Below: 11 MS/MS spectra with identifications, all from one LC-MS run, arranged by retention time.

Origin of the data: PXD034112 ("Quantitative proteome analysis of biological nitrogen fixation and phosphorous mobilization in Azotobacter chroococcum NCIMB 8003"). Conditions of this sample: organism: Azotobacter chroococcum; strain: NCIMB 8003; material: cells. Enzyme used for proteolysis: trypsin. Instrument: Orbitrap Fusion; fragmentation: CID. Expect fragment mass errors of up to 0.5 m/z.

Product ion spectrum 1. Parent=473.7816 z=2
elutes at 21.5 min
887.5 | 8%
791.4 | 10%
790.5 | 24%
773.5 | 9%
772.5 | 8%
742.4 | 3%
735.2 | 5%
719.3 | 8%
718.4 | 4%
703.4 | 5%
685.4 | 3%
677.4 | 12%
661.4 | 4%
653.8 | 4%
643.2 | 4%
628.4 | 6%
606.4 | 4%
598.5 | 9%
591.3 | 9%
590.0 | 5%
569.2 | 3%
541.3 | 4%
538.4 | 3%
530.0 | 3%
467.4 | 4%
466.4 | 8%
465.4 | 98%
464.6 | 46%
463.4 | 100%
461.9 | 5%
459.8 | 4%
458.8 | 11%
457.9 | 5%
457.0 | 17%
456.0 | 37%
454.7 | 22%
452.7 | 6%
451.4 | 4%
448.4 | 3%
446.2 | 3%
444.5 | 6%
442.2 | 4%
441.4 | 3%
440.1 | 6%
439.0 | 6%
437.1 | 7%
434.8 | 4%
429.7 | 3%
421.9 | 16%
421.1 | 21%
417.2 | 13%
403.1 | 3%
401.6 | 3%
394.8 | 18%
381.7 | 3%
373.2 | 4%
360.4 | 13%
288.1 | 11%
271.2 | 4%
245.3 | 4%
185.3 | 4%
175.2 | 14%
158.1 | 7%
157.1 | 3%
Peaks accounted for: 175.2 = y1 | 606.4 = y6 | 677.4 = y7 | 790.5 = y8 | 541.3 = b5 | 598.5 = b6 | 685.4 = b7 | 772.5 = b8 | 157.1 = y1-H2O | 158.1 = y1-NH3 | 245.3 = y2-NH3 | 773.5 = y8-NH3 | 791.4 = y8 isotope
Best candidate: RIALSGSSR
Reliability: near certain, 99%
Competing matches: nothing close

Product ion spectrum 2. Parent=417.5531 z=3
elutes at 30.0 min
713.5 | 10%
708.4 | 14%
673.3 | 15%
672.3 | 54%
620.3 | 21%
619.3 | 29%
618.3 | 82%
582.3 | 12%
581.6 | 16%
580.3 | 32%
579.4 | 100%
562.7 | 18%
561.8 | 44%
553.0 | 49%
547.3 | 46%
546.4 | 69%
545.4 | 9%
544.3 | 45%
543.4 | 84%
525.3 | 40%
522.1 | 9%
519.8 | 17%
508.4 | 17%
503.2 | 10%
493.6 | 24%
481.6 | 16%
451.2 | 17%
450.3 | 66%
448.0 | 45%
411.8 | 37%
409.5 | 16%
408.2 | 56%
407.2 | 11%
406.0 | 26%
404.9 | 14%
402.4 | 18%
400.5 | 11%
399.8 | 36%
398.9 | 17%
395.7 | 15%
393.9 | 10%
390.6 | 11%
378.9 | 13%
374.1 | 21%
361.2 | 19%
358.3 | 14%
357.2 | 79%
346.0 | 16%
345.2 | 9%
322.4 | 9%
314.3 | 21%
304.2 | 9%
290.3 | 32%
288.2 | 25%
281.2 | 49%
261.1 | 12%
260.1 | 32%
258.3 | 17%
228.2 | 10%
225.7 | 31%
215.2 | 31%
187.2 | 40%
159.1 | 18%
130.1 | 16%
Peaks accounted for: 450.3 = y3 | 579.4 = y4 | 290.3 = y4++ | 708.4 = y5 | 448.0 = y6++ | 228.2 = b2 | 357.2 = b3 | 543.4 = b4 | 672.3 = b5 | 553.0 = b8++ | 130.1 = y1-NH3 | 411.8 = p-H2O+++ | 159.1 = immonium W | 358.3 = b3 isotope | 451.2 = y3 isotope | 580.3 = y4 isotope | 673.3 = b5 isotope
Best candidate: RAEWEEFRK
Reliability: near certain, 99%
Competing matches: nothing close

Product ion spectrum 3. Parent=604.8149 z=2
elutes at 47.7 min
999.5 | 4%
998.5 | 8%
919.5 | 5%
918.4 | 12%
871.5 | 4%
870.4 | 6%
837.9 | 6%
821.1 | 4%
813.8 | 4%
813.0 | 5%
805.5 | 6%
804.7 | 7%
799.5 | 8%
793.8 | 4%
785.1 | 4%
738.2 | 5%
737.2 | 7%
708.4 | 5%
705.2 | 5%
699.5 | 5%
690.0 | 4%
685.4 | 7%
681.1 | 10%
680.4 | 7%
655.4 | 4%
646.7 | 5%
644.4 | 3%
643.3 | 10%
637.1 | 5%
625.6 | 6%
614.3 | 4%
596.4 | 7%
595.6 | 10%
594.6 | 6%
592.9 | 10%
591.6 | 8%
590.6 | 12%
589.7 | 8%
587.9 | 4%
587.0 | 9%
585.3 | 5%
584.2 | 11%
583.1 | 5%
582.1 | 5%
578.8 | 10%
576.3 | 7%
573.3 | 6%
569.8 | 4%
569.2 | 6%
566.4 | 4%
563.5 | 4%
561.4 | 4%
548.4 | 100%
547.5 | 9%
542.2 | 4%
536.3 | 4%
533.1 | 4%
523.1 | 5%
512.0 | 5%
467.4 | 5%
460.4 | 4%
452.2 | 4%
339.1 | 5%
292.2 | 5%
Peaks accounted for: 467.4 = y3 | 614.3 = y4 | 685.4 = y5 | 799.5 = y6 | 870.4 = y7 | 998.5 = y9 | 548.4 = y10++ | 871.5 = y7 isotope | 999.5 = y9 isotope
Best candidate: LPGAANAFYER
Reliability: near certain, 99%
Competing matches: nothing close

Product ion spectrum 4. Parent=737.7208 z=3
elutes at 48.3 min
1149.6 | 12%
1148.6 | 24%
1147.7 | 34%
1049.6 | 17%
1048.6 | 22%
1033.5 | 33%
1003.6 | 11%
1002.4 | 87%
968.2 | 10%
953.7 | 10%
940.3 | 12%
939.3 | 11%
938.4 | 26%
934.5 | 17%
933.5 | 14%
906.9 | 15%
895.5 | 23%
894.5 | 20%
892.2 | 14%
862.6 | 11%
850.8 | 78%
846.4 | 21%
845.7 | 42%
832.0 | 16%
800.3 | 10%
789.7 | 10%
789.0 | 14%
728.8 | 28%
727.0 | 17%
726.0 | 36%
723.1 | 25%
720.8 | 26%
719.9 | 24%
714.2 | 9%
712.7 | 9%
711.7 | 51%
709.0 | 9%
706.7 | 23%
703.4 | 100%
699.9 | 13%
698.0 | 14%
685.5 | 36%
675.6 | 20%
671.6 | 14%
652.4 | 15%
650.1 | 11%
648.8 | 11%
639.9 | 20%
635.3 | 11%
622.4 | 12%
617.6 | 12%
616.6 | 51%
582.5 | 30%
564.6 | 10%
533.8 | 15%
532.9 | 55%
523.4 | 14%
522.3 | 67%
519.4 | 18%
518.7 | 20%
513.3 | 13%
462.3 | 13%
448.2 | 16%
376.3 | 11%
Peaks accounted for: 522.3 = y4 | 635.3 = y5 | 862.6 = y7 | 1048.6 = y9 | 1147.7 = y10 | 800.3 = y15++ | 938.4 = y17++ | 1002.4 = y18++ | 532.9 = b10++ | 582.5 = b11++ | 639.9 = b12++ | 675.6 = b13++ | 789.0 = b15++ | 845.7 = b16++ | 1033.5 = b19++ | 934.5 = b9-NH3 | 933.5 = y8 or b9-H2O | 523.4 = y4 isotope | 1049.6 = y9 isotope | 1148.6 = y10 isotope
Best candidate: AHKEFSGGHIVDALNIPYDK
Reliability: near certain, 99%
Competing matches: nothing close

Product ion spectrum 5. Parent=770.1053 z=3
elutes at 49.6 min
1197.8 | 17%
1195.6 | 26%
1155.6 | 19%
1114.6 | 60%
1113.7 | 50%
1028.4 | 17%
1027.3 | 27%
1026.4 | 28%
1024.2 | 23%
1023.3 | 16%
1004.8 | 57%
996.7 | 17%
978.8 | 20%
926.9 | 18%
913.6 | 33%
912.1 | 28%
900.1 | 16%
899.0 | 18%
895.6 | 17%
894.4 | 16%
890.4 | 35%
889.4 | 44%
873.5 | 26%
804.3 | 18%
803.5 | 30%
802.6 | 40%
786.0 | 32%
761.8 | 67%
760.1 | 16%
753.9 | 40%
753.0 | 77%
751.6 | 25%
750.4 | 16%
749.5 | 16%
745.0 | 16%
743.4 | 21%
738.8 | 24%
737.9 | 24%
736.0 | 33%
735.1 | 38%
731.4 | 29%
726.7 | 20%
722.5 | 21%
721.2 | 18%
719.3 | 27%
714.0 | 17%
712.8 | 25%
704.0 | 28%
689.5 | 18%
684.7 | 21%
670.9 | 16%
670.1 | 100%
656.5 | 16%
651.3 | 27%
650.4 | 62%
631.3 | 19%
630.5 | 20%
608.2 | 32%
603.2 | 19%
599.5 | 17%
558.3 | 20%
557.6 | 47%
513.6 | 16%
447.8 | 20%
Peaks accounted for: 630.5 = y6 | 731.4 = y7 | 802.6 = y8 | 1113.7 = y11 | 557.6 = y11++ | 608.2 = y12++ | 786.0 = y16++ | 670.1 = y20+++ | 894.4 = b9 | 447.8 = b9++ | 1195.6 = b12
Best candidate: GLMPNPKVGTVTPDVATAVKNAK
Reliability: very likely, 90%
Competing matches: nothing close

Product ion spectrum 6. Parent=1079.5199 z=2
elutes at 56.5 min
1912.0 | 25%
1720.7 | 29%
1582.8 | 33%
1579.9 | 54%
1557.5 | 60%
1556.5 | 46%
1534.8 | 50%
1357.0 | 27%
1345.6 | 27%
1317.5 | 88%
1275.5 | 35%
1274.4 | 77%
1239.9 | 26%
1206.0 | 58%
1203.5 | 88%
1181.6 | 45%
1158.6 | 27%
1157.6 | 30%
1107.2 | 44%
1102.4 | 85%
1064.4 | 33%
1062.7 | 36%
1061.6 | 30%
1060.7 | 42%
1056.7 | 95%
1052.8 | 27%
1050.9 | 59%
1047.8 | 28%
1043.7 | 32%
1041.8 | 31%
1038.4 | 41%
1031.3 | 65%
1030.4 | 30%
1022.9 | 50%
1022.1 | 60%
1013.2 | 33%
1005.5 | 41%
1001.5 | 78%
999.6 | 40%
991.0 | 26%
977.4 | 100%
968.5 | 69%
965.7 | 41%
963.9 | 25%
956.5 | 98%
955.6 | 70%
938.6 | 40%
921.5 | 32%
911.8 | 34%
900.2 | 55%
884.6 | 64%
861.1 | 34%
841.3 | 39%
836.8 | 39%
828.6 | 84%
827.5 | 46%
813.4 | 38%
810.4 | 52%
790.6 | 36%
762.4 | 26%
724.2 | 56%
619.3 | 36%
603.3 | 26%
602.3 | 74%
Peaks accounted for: 841.3 = y8 | 1001.5 = y9 | 1102.4 = y10 | 1203.5 = y11 | 1274.4 = y12 | 1345.6 = y13 | 1556.5 = y15 | 900.2 = y17++ | 1912.0 = y18 | 956.5 = y18++ | 602.3 = b5 | 813.4 = b7 | 884.6 = b8 | 955.6 = b9 | 1056.7 = b10 | 1157.6 = b11 | 1534.8 = b14 | 938.6 = b9-NH3 | 1357.0 = b13-H2O | 603.3 = b5 isotope | 1158.6 = b11 isotope | 1275.5 = y12 isotope
Best candidate: FVIKNPNAATTC(cam)GC(cam)GQSFSV
Reliability: near certain, 99%
Competing matches: nothing close

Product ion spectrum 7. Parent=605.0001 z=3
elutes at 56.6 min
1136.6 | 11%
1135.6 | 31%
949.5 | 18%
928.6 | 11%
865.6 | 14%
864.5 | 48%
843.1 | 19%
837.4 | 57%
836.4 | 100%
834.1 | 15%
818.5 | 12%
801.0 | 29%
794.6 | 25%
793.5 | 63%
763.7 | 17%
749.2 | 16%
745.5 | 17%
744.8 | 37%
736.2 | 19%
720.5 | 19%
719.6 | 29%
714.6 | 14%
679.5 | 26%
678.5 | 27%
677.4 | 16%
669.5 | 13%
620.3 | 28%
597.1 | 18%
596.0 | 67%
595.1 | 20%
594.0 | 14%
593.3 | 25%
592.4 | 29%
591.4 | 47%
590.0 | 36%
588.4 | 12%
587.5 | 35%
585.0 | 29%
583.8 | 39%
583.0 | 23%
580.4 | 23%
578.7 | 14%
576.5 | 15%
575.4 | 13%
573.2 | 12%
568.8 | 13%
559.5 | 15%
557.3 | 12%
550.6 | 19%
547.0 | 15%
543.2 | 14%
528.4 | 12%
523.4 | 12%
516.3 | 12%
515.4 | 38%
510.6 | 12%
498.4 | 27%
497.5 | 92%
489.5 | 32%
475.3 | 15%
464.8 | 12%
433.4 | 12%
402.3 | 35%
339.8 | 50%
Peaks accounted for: 402.3 = y3 | 515.4 = y4 | 678.5 = y5 | 339.8 = y5++ | 793.5 = y6 | 864.5 = y7 | 489.5 = y8++ | 547.0 = y9++ | 620.3 = b6 | 836.4 = b8 | 949.5 = b9 | 475.3 = b9++ | 1135.6 = b11 | 834.1 = b15++ | 559.5 = b11-H2O++ | 516.3 = y4 isotope | 794.6 = y6 isotope | 837.4 = b8 isotope | 865.6 = y7 isotope | 1136.6 = b11 isotope
Best candidate: RGFSTATDLADYLVRK
Reliability: near certain, 99%
Competing matches: nothing close

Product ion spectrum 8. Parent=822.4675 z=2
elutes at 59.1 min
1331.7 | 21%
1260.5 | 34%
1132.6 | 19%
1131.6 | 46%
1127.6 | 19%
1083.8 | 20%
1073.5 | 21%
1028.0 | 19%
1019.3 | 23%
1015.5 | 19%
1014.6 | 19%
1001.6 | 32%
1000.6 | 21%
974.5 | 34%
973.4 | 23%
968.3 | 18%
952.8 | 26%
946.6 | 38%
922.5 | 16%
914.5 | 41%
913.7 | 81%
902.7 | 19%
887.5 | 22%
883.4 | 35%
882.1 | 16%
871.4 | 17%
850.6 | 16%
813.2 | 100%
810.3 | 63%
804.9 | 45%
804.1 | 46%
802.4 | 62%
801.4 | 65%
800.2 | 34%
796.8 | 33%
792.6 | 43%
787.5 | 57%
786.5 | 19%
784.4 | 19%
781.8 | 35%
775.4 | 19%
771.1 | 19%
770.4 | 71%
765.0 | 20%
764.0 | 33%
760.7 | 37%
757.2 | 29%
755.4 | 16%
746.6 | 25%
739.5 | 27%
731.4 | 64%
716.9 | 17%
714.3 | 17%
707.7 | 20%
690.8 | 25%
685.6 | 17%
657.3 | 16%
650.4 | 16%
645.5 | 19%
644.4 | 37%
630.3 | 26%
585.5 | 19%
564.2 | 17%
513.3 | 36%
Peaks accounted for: 630.3 = y6 | 913.7 = y9 | 1000.6 = y10 | 1131.6 = y11 | 1260.5 = y12 | 1331.7 = y13 | 513.3 = b5 | 644.4 = b6 | 731.4 = b7 | 1014.6 = b10 | 1127.6 = b11 | 714.3 = b7-NH3 | 813.2 = p-H2O++ | 645.5 = b6 isotope | 914.5 = y9 isotope | 1132.6 = y11 isotope
Best candidate: KALAEMSPADIVATVK
Reliability: very likely, 90%
Competing matches: nothing close

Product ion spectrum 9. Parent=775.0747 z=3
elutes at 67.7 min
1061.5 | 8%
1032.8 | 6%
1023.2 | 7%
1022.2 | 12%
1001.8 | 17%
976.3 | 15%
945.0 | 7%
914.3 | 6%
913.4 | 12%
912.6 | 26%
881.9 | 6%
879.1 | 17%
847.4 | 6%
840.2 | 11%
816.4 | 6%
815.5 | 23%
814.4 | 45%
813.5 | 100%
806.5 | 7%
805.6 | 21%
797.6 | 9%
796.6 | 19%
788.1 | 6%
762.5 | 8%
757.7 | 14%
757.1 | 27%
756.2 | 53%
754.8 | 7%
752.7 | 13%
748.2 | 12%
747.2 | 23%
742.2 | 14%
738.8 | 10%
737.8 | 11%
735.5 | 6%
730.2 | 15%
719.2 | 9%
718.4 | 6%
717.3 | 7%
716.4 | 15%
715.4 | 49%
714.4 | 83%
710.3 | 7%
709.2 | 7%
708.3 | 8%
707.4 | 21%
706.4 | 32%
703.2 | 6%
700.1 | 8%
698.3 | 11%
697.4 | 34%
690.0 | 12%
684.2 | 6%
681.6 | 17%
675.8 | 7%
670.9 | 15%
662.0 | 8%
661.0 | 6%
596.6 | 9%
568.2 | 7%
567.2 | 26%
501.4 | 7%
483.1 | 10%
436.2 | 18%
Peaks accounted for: 436.2 = y3 | 567.2 = y4 | 714.4 = y5 | 813.5 = y6 | 912.6 = y7 | 976.3 = y18++ | 501.4 = b6 | 697.4 = b8 | 670.9 = b14++ | 706.4 = b15++ | 756.2 = b16++ | 805.6 = b17++ | 879.1 = b18++ | 1001.8 = b20++ | 662.0 = b14-H2O++ | 796.6 = b17-H2O++ | 568.2 = y4 isotope | 698.3 = b8 isotope | 715.4 = y5 isotope | 814.4 = y6 isotope | 913.4 = y7 isotope
Best candidate: ATSIGAPVKVEDGDAVVFMNFR
Reliability: near certain, 99%
Competing matches: nothing close

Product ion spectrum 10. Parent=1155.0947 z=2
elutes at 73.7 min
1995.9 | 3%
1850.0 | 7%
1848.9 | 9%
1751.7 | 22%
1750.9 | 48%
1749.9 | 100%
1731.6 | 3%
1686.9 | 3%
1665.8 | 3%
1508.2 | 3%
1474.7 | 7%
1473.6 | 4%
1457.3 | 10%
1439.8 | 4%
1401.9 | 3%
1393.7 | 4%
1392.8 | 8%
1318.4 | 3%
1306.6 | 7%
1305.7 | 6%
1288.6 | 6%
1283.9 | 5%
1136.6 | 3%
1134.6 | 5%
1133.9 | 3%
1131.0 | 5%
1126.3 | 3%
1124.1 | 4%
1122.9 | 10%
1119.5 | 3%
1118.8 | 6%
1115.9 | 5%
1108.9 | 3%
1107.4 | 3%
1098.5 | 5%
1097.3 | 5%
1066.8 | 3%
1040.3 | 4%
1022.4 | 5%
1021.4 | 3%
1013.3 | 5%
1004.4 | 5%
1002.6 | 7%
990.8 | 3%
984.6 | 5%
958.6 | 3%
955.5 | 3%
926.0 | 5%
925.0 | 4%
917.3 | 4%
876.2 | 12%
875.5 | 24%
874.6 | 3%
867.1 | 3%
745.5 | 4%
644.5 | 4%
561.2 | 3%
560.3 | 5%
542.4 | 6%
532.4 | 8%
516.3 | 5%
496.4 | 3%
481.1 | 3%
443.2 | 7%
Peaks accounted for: 516.3 = y6 | 644.5 = y8 | 745.5 = y9 | 874.6 = y10 | 1021.4 = y11 | 1134.6 = y12 | 1305.7 = y15 | 1392.8 = y16 | 1749.9 = y19 | 875.5 = y19++ | 1848.9 = y20 | 925.0 = y20++ | 560.3 = b5 | 1665.8 = b16 | 443.2 = b4-H2O | 542.4 = b5-H2O | 532.4 = a5 | 1393.7 = y16 isotope | 1750.9 = y19 isotope | 1850.0 = y20 isotope
Best candidate: M(ox)LSIVPLM(ox)SGGGLFETGAGGSAPK
Reliability: very likely, 90%
Competing matches: nothing close

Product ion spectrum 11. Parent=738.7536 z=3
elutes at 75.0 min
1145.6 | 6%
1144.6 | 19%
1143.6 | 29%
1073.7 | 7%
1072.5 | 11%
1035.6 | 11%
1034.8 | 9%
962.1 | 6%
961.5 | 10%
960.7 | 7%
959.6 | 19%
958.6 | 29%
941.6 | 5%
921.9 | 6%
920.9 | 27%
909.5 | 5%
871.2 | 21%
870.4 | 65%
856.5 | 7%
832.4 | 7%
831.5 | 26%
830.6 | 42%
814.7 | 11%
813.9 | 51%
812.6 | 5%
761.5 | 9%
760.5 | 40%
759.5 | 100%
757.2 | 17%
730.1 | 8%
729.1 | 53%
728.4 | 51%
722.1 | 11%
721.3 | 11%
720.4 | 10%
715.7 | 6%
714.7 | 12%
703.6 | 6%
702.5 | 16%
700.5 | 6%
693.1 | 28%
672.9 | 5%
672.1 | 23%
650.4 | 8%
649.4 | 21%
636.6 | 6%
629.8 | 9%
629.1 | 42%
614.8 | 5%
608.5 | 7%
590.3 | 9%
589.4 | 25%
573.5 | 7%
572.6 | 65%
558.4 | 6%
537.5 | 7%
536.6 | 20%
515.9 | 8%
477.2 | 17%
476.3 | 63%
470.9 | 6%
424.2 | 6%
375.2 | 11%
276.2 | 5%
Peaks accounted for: 276.2 = y2 | 375.2 = y3 | 476.3 = y4 | 589.4 = y5 | 702.5 = y6 | 759.5 = y7 | 830.6 = y8 | 958.6 = y9 | 536.6 = y10++ | 649.4 = b6 | 909.5 = b8 | 1072.5 = b9 | 1143.6 = b10 | 572.6 = b10++ | 629.1 = b11++ | 693.1 = b12++ | 757.2 = b14++ | 813.9 = b15++ | 870.4 = b16++ | 920.9 = b17++ | 1034.8 = b19++ | 812.6 = y8-H2O | 941.6 = y9-NH3 | 728.4 = b13++ or b7-H2O | 477.2 = y4 isotope | 590.3 = y5 isotope | 650.4 = b6 isotope | 703.6 = y6 isotope | 760.5 = y7 isotope | 831.5 = y8 isotope | 959.6 = y9 isotope | 1073.7 = b9 isotope | 1144.6 = b10 isotope
Best candidate: DLVHAIPYYAIQAGLLTVEK
Reliability: near certain, 99%
Competing matches: nothing close